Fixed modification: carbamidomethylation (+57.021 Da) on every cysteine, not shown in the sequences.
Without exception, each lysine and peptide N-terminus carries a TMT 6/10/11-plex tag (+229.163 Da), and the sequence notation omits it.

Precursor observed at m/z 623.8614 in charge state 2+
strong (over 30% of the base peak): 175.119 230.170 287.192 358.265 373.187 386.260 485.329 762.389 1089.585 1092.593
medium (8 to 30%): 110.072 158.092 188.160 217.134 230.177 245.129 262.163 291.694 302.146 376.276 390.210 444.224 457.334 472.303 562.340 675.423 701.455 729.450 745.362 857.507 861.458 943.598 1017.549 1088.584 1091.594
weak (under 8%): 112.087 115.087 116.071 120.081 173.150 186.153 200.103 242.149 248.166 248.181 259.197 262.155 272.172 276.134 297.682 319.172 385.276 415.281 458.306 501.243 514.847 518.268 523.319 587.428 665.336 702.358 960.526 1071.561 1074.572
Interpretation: GVVPFQAGSR
Certainty: 0.99
PTMs: only the fixed ones; Molecular formula: C53[13C]4H92N15[15N]O15; Calculated monoisotopic mass: 1245.7033 Da; Error: +4.0 ppm; Explained intensity: 63%; Protein match: Zinc finger CCCH-type antiviral protein 1 (ZC3HAV1, Q7Z2W4); Residues: 648-657; Stretches of unproven order: G8-S9
What each peak is: 112.087 = imm(R-NH3), 120.081 = imm(F), 158.092 = y1-NH3, 175.119 = y1, 200.103 = QA internal, 217.134 = PF-CO internal, 230.170 = intact tag, 245.129 = PF internal, 259.197 = a1, 276.134 = FQ internal, 287.192 = b1, 302.146 = y3-NH3, 319.172 = y3, 358.265 = a2, 373.187 = y4-NH3, 386.260 = b2, 390.210 = y4, 444.224 = PFQA internal, 457.334 = a3, 485.329 = b3, 501.243 = y5-NH3, 518.268 = y5, 665.336 = y6, 701.455 = a5, 729.450 = b5, 745.362 = y7-NH3, 762.389 = y7, 857.507 = b6, 861.458 = y8, 960.526 = y9

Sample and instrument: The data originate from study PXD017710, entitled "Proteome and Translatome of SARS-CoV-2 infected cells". organism=Homo sapiens. Experimental condition: run type: fraction series; material: cells; fraction: 6. Digestion protease: trypsin. Run on Q Exactive HF, fragmented with HCD.